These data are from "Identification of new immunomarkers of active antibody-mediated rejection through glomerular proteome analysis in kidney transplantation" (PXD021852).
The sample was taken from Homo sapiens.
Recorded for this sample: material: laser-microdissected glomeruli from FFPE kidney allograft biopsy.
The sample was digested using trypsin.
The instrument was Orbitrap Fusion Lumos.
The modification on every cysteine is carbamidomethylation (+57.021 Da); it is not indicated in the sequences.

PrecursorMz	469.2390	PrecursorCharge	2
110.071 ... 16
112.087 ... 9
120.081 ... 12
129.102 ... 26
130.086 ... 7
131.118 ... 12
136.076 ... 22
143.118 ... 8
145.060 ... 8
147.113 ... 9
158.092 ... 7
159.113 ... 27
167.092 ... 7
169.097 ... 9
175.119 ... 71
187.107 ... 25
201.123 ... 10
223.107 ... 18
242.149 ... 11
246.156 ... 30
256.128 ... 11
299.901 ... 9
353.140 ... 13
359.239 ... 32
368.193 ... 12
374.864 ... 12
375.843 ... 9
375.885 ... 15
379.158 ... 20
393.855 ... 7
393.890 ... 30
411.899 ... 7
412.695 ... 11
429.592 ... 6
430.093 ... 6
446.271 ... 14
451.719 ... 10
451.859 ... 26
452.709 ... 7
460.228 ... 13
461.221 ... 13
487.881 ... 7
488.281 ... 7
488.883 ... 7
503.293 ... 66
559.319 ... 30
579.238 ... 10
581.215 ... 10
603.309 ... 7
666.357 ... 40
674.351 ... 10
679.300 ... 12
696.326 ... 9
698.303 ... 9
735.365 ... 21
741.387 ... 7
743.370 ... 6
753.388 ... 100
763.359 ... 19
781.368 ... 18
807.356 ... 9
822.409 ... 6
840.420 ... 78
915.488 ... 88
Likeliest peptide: LQDAEIAR, carrying a sodium ion in place of a proton (+21.982 Da) at an undetermined site
Confidence in the match: 90%
Measured neutral mass: 936.463 Da
Peak annotations: 112.087 = immonium R-NH3, 158.092 = y1-NH3, 175.119 = y1, 242.149 = b2, 246.156 = y2, 359.239 = y3, 379.158 = b3, 412.695 = y7++, 488.281 = y4, 559.319 = y5, 579.238 = b5, 679.300 = y6-NH3, 696.326 = y6, 735.365 = a7, 763.359 = b7, 807.356 = y7-NH3